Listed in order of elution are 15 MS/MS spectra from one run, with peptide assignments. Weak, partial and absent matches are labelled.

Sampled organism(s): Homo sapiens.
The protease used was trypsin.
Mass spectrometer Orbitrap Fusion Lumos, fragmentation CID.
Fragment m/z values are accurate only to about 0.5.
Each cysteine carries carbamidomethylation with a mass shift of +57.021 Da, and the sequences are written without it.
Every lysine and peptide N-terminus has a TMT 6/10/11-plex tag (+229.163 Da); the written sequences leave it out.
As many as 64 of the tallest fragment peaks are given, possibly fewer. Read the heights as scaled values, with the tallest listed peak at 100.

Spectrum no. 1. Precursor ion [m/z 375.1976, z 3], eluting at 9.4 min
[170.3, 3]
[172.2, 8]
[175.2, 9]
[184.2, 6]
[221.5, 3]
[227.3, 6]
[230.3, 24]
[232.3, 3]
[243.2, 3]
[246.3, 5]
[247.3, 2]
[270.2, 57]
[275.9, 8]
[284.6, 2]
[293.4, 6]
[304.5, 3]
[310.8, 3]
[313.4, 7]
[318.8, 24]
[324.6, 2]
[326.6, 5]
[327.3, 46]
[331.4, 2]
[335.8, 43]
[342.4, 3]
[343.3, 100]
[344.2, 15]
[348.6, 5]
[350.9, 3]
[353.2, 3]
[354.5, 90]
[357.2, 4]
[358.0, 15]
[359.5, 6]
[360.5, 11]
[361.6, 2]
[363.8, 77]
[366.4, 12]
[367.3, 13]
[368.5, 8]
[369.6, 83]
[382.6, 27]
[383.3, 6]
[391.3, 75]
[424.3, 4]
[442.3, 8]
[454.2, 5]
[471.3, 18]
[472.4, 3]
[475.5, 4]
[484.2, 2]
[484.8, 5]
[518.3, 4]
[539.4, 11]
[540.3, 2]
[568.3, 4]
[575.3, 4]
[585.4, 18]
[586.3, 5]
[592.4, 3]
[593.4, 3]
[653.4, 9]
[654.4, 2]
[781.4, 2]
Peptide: HGN[Deamidated]NQPAR (confident)
Elemental formula: C43[13C]4H75N16[15N]O15
Explained intensity: 49%
What each peak is: y1 = 175.2, y2 = 246.3, b3^2 = 270.2, b4^2 = 327.3, y3 = 343.3, y6^2 = 350.9, b1 = 367.3, precursor-H2O^3 = 369.6, b5^2 = 391.3, b2 = 424.3, y4 = 471.3, y4+i = 472.4, b3 = 539.4, b3+i = 540.3, y5 = 585.4, y5+i = 586.3, b4 = 653.4, b4+i = 654.4, b5 = 781.4

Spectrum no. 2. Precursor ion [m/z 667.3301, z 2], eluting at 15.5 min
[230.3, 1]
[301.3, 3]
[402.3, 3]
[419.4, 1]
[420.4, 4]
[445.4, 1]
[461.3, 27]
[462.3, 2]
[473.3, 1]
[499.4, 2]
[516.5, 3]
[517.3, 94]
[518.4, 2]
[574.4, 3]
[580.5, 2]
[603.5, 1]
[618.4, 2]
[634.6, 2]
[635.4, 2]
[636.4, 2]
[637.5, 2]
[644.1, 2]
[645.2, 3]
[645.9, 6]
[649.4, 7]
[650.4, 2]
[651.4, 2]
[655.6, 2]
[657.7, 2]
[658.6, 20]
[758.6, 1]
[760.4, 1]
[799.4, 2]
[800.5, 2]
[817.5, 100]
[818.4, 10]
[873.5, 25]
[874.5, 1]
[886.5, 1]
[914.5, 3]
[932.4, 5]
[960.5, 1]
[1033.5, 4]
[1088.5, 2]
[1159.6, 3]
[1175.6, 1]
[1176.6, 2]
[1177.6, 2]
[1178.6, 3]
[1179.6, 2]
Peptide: ATN[Deamidated]GPSDSQAR (confident)
Elemental formula: C50[13C]4H89N16[15N]O22
Explained intensity: 82%
What each peak is: b1 = 301.3, b2 = 402.3, y4 = 461.3, y4+i = 462.3, b3 = 517.3, b3+i = 518.4, b4 = 574.4, y6-H2O = 645.2, precursor-H2O^2 = 658.6, y8 = 817.5, y8+i = 818.4, b7 = 873.5, b7+i = 874.5, y9-H2O = 914.5, y9 = 932.4, b8 = 960.5, y10 = 1033.5, b9 = 1088.5, b10 = 1159.6

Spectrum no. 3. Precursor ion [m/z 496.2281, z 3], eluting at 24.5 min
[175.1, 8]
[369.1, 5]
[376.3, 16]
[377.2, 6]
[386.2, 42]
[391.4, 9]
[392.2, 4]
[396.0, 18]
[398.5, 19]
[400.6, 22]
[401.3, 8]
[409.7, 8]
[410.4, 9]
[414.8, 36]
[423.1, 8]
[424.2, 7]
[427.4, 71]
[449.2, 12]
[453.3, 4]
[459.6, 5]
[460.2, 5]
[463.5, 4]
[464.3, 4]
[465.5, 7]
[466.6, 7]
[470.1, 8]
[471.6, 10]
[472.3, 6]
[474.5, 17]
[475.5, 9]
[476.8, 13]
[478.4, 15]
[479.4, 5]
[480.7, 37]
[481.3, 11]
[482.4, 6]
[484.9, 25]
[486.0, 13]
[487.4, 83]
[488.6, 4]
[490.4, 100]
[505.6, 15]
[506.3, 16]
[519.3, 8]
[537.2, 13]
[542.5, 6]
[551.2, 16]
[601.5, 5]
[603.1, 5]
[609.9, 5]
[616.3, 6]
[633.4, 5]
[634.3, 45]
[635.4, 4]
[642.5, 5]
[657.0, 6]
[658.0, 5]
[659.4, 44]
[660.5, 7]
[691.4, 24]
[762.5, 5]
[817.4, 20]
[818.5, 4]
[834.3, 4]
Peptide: CEN[Deamidated]GHCIPNR (confident)
Elemental formula: C56[13C]4H96N19[15N]O20S2
Explained intensity: 48%
What each peak is: y1 = 175.1, y3 = 386.2, y6^2 = 398.5, b5^2 = 414.8, y7^2 = 427.4, y4-H2O = 481.3, y8^2 = 484.9, precursor-H2O^3 = 490.4, b2 = 519.3, b7^2 = 551.2, b3-H2O = 616.3, b3 = 634.3, b3+i = 635.4, b9^2 = 657.0, y5 = 659.4, y5+i = 660.5, b4 = 691.4

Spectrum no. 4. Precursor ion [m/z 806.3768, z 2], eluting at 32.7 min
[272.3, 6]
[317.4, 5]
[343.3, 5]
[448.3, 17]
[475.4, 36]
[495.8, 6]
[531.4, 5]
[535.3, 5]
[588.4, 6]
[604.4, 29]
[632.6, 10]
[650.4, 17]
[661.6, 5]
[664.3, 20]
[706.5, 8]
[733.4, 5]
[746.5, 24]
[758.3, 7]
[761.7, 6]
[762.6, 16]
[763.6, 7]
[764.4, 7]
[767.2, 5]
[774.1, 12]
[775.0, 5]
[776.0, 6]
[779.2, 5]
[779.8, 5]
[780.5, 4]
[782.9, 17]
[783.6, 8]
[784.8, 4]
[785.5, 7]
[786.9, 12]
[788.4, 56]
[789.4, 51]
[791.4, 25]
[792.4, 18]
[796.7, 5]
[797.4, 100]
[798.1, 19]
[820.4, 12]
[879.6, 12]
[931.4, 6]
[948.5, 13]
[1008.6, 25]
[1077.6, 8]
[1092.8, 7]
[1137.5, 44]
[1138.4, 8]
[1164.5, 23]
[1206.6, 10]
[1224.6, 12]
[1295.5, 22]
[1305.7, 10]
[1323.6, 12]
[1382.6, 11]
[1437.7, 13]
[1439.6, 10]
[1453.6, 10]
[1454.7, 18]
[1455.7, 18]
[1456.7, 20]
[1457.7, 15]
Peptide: SMSEQSEESVGGR (confident)
Elemental formula: C60[13C]4H107N18[15N]O27S
Explained intensity: 49%
What each peak is: y3-NH3 = 272.3, b1 = 317.4, b2 = 448.3, y5 = 475.4, b3 = 535.3, y6 = 604.4, b4 = 664.3, y7 = 733.4, b5 = 792.4, precursor-H2O^2 = 797.4, y8 = 820.4, b6 = 879.6, y9-NH3 = 931.4, y9 = 948.5, b7 = 1008.6, y10 = 1077.6, b8 = 1137.5, b8+i = 1138.4, y11 = 1164.5, b9-H2O = 1206.6, b9 = 1224.6, y12 = 1295.5, b10-H2O = 1305.7, b10 = 1323.6, b12 = 1437.7

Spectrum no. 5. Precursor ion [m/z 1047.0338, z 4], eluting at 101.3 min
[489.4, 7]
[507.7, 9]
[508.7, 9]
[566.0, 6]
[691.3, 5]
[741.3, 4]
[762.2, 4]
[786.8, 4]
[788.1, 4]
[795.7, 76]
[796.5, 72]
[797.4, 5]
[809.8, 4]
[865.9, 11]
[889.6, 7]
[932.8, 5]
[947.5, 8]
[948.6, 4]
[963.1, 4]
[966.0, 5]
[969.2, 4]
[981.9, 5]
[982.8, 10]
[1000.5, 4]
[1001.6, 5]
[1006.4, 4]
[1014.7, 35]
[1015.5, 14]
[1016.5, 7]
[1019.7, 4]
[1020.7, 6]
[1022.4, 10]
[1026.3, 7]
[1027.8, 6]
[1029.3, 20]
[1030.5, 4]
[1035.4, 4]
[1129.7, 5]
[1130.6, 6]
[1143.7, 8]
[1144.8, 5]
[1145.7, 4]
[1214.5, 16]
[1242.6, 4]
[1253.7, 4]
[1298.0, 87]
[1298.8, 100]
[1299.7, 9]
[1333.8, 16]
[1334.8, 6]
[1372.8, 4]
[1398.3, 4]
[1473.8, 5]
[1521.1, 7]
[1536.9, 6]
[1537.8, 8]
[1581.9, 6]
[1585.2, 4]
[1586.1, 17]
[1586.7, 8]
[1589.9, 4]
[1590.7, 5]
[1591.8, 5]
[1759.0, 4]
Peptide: STAPETAIECTQAPAPASEDEKVVVEPPEGEEK isolated at M+2 (leaning) or STAPETAIECTQ[Deamidated]APAPASEDEKVVVEPPEGEEK isolated at M+1 (doubtful)
The 1 Da shift has two readings: isotope or deamidation.
What each peak is (first sequence): b3 = 489.4, y7^2 = 507.7, y4 = 691.3, b13^2 = 795.7, y20^3 = 865.9, b8-H2O = 982.8, b8 = 1000.5, y7 = 1014.7, y7+i = 1015.5, y8 = 1143.7, y8+i = 1144.8, y9 = 1242.6, y20^2 = 1298.0, b25^2 = 1521.1, b13 = 1589.9

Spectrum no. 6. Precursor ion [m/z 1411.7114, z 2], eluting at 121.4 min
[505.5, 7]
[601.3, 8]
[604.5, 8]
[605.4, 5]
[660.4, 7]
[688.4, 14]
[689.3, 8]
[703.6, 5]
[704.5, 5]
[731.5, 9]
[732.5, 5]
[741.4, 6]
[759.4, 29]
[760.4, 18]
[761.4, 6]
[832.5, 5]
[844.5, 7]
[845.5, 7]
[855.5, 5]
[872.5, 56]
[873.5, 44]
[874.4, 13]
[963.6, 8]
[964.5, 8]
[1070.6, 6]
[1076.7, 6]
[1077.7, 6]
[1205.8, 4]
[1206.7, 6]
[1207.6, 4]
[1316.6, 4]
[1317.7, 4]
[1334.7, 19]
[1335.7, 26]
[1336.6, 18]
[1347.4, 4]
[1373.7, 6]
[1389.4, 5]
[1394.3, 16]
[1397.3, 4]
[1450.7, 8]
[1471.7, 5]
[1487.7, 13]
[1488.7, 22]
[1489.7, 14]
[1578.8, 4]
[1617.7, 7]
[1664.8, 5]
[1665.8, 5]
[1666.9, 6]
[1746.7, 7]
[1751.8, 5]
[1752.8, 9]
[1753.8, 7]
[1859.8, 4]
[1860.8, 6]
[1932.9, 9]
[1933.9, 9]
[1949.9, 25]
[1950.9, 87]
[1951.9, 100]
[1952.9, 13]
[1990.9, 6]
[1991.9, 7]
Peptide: EQNSALPTSSQ[Deamidated]DEELMEVVEK (fairly confident)
Elemental formula: C113[13C]8H198N26[15N]2O46S
Explained intensity: 67%
What each peak is: y2 = 505.5, b3 = 601.3, y3 = 604.5, a4 = 660.4, b4 = 688.4, b4+i = 689.3, y4 = 703.6, a5 = 731.5, b5-H2O = 741.4, b5 = 759.4, b5+i = 760.4, y5 = 832.5, a6 = 844.5, b6-NH3 = 855.5, b6 = 872.5, y6 = 963.6, b8 = 1070.6, y7 = 1076.7, y8 = 1205.8, y9-NH3 = 1317.7, y9 = 1334.7, b11 = 1373.7, b12-NH3 = 1471.7, b12 = 1488.7, b12+i = 1489.7, y11 = 1578.8, b13 = 1617.7, b14 = 1746.7, y13 = 1752.8, y13+i = 1753.8, b15 = 1859.8, y15-H2O = 1932.9, y15-H2O+i = 1933.9, y15 = 1950.9, y15+i = 1951.9, b16 = 1990.9, b16+i = 1991.9

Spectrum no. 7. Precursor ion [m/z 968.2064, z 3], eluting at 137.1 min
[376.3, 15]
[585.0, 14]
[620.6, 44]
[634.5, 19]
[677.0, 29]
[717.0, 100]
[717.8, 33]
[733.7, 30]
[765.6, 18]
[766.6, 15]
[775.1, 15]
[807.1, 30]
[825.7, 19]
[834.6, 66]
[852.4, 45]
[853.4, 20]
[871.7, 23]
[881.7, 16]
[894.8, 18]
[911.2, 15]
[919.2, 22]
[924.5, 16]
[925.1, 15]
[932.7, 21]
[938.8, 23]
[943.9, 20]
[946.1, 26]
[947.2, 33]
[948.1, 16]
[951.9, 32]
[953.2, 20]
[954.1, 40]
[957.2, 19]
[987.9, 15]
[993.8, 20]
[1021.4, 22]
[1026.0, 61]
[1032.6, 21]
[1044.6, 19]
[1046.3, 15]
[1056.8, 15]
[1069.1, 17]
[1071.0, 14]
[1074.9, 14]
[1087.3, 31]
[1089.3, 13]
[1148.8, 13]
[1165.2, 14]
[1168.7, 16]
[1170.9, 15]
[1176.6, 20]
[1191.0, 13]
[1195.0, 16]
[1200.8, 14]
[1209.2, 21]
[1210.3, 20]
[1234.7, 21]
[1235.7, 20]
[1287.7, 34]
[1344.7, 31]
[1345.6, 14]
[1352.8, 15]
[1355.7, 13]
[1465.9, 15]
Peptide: TLLAQGNQIALLDSPTALSMEEK isolated at M+1 (confident)
Elemental formula: C121[13C]8H219N29[15N]2O41S
Explained intensity: 34%
What each peak is: y1 = 376.3, b10^2 = 620.6, y3 = 634.5, b11^2 = 677.0, b12^2 = 733.7, y4 = 765.6, b14-H2O^2 = 825.7, b14^2 = 834.6, y5 = 852.4, y5+i = 853.4, y15^2 or b16-H2O^2 = 924.5, y16^2 = 987.9, b18^2 = 1026.0, b19^2 = 1069.1, b9 = 1168.7, y9 = 1234.7, y9+i = 1235.7, b11 = 1352.8, b12 = 1465.9

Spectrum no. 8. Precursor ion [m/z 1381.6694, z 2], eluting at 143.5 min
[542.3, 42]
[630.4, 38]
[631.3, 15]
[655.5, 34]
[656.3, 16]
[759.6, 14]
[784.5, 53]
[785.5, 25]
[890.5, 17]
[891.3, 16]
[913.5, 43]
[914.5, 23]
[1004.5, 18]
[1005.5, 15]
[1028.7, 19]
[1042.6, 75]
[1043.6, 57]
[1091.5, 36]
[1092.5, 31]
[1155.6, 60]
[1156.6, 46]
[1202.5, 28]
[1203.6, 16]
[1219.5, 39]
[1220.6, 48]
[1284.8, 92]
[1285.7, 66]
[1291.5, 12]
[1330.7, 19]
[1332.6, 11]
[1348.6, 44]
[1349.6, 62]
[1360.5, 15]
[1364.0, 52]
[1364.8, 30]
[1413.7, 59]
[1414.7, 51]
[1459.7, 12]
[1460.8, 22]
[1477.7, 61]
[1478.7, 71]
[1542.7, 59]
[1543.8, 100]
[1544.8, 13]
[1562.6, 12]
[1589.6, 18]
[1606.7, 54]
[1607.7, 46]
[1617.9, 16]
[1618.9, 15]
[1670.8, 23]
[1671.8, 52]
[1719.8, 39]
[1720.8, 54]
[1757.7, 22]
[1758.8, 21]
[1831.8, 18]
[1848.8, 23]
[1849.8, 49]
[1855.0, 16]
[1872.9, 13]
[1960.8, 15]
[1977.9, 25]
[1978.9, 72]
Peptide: IAQLEEELEEEQSNMELLNDR isolated at M+1 (leaning) or IAQLEEELEEEQSN[Deamidated]MELLNDR (doubtful)
The 1 Da shift has two readings: isotope or deamidation.
What each peak is (first sequence): b3 = 542.3, y5 = 630.4, y5+i = 631.3, b4 = 655.5, b4+i = 656.3, b5 = 784.5, b5+i = 785.5, y7 = 890.5, b6 = 913.5, b6+i = 914.5, y8 = 1004.5, b7 = 1042.6, b7+i = 1043.6, y9 = 1091.5, y9+i = 1092.5, b8 = 1155.6, b8+i = 1156.6, y10-NH3 = 1202.5, y10-NH3+i = 1203.6, y10 = 1219.5, b9 = 1284.8, b9+i = 1285.7, y11-H2O = 1330.7, y11 = 1348.6, b10 = 1413.7, b10+i = 1414.7, y12-H2O = 1459.7, y12 = 1477.7, b11 = 1542.7, y13-NH3 = 1589.6, y13 = 1606.7, y13+i = 1607.7, b12 = 1670.8, y14 = 1719.8, y15-NH3 = 1831.8, y15 = 1848.8, b14-NH3 = 1855.0, y16-NH3 = 1960.8, y16 = 1977.9

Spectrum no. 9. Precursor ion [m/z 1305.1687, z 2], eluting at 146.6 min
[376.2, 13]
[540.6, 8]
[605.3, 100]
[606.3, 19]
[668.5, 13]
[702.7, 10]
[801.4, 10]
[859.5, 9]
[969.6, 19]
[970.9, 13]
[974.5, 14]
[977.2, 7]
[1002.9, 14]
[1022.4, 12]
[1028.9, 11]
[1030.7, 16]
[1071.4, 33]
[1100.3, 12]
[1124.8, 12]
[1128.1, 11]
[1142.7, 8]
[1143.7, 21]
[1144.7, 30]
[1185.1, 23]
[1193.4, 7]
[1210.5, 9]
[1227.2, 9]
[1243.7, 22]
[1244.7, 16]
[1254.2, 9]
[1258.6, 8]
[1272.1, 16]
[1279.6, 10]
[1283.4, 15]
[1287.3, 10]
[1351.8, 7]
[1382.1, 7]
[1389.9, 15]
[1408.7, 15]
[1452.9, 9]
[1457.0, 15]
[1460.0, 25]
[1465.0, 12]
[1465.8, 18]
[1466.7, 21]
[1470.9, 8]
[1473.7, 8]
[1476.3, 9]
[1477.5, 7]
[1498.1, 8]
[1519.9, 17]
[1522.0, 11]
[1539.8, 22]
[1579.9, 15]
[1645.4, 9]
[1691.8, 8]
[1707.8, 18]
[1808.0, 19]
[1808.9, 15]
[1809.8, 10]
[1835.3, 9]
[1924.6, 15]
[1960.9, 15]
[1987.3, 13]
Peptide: EMDPVTQLYTMTSTLEYK isolated at M+1 (leaning)
What each peak is: y1 = 376.2, b3 = 605.3, b3+i = 606.3, y3 = 668.5, b5 = 801.4, y6 = 969.6, y15^2 = 1002.9, b7 = 1030.7, b8 = 1143.7, y10 = 1465.8, y13 = 1808.0, y13+i = 1808.9

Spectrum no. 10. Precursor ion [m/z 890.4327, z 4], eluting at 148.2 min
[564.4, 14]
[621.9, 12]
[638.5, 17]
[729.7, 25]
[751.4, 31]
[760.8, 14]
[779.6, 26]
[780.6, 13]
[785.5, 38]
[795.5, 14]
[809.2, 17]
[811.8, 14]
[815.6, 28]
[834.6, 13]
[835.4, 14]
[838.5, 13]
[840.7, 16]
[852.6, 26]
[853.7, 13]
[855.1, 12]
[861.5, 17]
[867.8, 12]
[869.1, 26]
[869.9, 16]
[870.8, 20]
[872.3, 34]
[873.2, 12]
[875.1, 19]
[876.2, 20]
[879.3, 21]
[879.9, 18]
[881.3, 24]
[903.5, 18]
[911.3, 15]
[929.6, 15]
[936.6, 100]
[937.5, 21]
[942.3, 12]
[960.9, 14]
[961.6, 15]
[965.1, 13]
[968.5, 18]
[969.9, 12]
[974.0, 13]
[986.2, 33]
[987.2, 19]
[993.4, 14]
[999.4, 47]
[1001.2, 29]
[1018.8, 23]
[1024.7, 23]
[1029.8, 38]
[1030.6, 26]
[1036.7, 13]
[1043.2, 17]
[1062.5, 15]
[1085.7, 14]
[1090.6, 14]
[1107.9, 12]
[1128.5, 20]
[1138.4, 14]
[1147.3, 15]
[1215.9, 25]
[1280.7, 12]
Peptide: GFGFITFEDEQSVDQAVNMHFHDIMGK isolated at M+1 (doubtful) or GFGFITFEDEQSVDQAVN[Deamidated]MHFHDIMGK (doubtful) or GFGFITFEDEQSVDQ[Deamidated]AVNMHFHDIMGK (doubtful) or GFGFITFEDEQ[Deamidated]SVDQAVNMHFHDIMGK (doubtful)
What each peak is (first sequence): y3 = 564.4, b5 = 751.4, b6 = 852.6, b6+i = 853.7, y6 = 929.6, y14^2 or y22^3 = 936.6, y15^2 = 986.2, b7 = 999.4, b16^2 = 1001.2, y16^2 = 1029.8, b8 = 1128.5, y19^2 = 1215.9

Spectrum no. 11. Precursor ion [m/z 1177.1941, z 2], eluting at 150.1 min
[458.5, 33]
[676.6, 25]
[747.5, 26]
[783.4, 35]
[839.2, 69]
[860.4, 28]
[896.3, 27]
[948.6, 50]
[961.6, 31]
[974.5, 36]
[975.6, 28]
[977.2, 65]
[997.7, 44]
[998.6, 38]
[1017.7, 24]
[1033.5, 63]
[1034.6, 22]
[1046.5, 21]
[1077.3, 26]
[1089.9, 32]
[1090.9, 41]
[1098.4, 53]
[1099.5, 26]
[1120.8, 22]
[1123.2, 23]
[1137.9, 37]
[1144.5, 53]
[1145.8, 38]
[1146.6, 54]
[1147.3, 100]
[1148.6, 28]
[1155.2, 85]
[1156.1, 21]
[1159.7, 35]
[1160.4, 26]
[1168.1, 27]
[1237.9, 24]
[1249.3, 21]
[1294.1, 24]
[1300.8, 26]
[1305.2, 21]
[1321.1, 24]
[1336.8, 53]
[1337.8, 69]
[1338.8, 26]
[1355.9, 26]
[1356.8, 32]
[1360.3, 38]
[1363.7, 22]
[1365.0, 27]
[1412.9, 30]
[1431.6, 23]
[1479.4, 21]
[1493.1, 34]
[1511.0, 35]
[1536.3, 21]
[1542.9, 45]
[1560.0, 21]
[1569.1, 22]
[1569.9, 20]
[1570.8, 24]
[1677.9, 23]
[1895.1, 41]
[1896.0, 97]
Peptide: GIFEALRPLETLPVEGLIR isolated at M+1 (confident)
Elemental formula: C106[13C]4H183N26[15N]O29
Explained intensity: 26%
What each peak is: y4 = 458.5, b4 = 676.6, b5 = 747.5, y7 = 783.4, y15^2 = 839.2, b6 = 860.4, y17^2 = 977.2, y9 = 997.7, y12 = 1336.8, b10-H2O = 1337.8, b10-H2O+i = 1338.8, b10 = 1355.9, b12 = 1569.9, b12+i = 1570.8, b15 = 1895.1

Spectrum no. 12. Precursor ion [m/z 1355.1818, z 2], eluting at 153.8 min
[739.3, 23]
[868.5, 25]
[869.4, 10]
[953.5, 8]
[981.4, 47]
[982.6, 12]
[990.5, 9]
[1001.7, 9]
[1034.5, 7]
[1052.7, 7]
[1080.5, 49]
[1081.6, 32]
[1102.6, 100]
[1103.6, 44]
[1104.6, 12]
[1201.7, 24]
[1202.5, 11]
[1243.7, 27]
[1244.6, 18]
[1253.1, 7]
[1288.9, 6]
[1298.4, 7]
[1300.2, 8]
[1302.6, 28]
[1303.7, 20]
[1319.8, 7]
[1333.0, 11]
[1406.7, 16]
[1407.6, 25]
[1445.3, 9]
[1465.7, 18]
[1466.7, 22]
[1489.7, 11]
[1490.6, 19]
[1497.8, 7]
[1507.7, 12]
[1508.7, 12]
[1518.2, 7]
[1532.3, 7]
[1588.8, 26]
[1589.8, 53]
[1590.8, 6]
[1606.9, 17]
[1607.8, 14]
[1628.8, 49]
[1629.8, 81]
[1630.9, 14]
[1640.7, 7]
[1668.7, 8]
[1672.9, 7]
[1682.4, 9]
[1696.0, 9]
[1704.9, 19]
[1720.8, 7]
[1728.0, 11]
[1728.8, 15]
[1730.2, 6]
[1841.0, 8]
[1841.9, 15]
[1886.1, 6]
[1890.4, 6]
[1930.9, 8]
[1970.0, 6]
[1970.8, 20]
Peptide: HGWEELVYYTVPLIQEMESR isolated at M+1 (fairly confident)
Elemental formula: C121[13C]4H187N28[15N]O36S
Explained intensity: 58%
What each peak is: b4 = 739.3, b5 = 868.5, b5+i = 869.4, a6 = 953.5, b6 = 981.4, b6+i = 982.6, a7 = 1052.7, b7 = 1080.5, b7+i = 1081.6, y9 = 1102.6, y9+i = 1103.6, y10 = 1201.7, y10+i = 1202.5, b8 = 1243.7, b8+i = 1244.6, y11 = 1302.6, y11+i = 1303.7, b9 = 1406.7, y12 = 1465.7, b10-H2O = 1489.7, b10 = 1507.7, b10+i = 1508.7, b11-H2O = 1588.8, b11 = 1606.9, b11+i = 1607.8, y13 = 1628.8, y15 = 1841.0, y16 = 1970.0

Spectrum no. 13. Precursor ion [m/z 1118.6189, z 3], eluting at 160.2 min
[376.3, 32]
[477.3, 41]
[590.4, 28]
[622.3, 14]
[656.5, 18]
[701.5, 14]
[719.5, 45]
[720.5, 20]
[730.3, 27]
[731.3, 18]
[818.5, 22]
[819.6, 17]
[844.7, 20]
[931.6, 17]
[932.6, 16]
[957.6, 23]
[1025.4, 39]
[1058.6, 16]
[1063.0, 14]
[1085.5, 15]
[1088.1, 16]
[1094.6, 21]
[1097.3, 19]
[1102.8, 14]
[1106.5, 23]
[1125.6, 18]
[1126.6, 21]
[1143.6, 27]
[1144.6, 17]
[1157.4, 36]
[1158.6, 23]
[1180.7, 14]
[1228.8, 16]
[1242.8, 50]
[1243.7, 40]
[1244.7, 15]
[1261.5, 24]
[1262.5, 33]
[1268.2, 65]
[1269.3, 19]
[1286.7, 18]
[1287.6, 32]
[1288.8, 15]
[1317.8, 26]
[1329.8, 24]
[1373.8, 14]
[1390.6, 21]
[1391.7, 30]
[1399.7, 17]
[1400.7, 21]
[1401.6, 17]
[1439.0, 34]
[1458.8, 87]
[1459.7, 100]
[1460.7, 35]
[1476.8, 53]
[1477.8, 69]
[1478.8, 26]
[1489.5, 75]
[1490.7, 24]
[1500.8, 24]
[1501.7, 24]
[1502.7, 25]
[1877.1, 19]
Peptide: EVDASLLSVVSFPAFAVEDSQ[Deamidated]LVELTK isolated at M+1 (tentative) or EVDASLLSVVSFPAFAVEDSQLVELTK isolated at M+2 (doubtful)
The 1 Da shift has two readings: isotope or deamidation.
What each peak is (first sequence): y1 = 376.3, y2 = 477.3, y3 = 590.4, y4-H2O = 701.5, y4 = 719.5, y4+i = 720.5, y5 = 818.5, y6 = 931.6, b7 = 957.6, b19-H2O^2 = 1094.6, b9-H2O = 1125.6, b9 = 1143.6, b9+i = 1144.6, b10 = 1242.8, b10+i = 1243.7, b22^2 = 1268.2, b23^2 = 1317.8, b11 = 1329.8, y10-H2O = 1373.8, y24^2 = 1390.6, y10 = 1391.7, b25^2 = 1439.0, b12-H2O = 1458.8, b12 = 1476.8, b26^2 = 1489.5, y15 = 1877.1

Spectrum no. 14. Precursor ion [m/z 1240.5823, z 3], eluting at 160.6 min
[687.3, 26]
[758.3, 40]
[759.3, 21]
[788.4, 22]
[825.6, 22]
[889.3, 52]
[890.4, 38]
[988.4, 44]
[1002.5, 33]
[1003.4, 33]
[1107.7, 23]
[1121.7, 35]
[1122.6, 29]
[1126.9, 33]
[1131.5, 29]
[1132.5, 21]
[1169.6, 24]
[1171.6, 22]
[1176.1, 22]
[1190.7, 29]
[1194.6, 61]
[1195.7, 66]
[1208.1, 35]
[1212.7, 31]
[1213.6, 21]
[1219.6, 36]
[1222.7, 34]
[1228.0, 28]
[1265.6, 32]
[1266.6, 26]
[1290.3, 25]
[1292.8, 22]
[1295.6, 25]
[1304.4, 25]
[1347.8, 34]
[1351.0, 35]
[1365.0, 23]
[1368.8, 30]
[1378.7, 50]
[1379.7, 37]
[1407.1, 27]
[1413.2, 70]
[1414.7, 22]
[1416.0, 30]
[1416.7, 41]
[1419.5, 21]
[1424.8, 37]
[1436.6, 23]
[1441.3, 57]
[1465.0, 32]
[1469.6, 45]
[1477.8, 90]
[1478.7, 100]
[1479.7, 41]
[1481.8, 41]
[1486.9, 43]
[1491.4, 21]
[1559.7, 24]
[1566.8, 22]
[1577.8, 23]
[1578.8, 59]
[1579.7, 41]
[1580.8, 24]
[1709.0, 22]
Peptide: SNLFEDATSALVTGQSYEN[Deamidated]MVTEIMSM[Oxidation]GYER (tentative) or SNLFEDATSALVTGQSYENMVTEIMSM[Oxidation]GYER isolated at M+1 (doubtful) or SN[Deamidated]LFEDATSALVTGQSYENMVTEIMSM[Oxidation]GYER (doubtful) or SNLFEDATSALVTGQ[Deamidated]SYENMVTEIMSM[Oxidation]GYER (doubtful)
The 1 Da shift has two readings: isotope or deamidation.
What each peak is (first sequence): y6 = 758.3, y6+i = 759.3, y7 = 889.3, y7+i = 890.4, y8 = 1002.5, y9 = 1131.5, y9+i = 1132.5, y20^2 = 1171.6, b9 = 1194.6, y21^2 = 1228.0, b10 = 1265.6, b10+i = 1266.6, b22^2 = 1295.6, b11 = 1378.7, b11+i = 1379.7, b24-H2O^2 = 1407.1, b12 = 1477.8, b12+i = 1478.7, b25^2 = 1481.8, y13-H2O = 1559.7, y13 = 1577.8, b13 = 1578.8, b13+i = 1579.7, b29^2 = 1709.0

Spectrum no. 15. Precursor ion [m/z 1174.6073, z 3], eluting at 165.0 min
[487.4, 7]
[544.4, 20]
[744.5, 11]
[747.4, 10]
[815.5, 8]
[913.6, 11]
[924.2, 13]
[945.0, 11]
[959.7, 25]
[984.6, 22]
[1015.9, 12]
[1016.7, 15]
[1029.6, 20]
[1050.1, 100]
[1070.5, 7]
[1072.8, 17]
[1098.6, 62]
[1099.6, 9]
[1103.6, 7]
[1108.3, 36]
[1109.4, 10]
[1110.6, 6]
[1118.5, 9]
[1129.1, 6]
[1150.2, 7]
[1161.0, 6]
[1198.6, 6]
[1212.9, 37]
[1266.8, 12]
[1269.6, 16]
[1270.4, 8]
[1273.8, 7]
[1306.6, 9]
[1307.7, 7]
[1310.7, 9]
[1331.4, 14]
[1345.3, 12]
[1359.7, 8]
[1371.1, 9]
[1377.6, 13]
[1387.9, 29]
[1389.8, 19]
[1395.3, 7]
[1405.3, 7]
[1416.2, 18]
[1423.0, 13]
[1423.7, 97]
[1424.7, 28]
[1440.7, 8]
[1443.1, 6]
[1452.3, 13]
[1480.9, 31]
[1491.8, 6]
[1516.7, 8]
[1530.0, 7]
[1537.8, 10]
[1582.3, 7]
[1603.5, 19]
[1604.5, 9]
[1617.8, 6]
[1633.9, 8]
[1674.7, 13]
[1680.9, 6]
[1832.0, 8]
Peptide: EAPADMGAHQGVAVLGIALIAMGEEIGAEMALR isolated at M+1 (fairly confident)
Elemental formula: C149[13C]4H255N40[15N]O47S3
Explained intensity: 30%
What each peak is: y7 = 747.4, b17^2 = 924.2, b18^2 = 959.7, b19^2 = 1015.9, y20^2 = 1029.6, b20^2 = 1072.8, b21^2 = 1108.3, y10 = 1118.5, b24^2 = 1266.8, y12 = 1306.6, y12+i = 1307.7, y26^2 = 1310.7, b25^2 = 1331.4, y13 = 1377.6, b26^2 = 1387.9, b27^2 = 1416.2, b29^2 = 1516.7, y15 = 1603.5, y15+i = 1604.5, b31^2 = 1617.8, y16 = 1674.7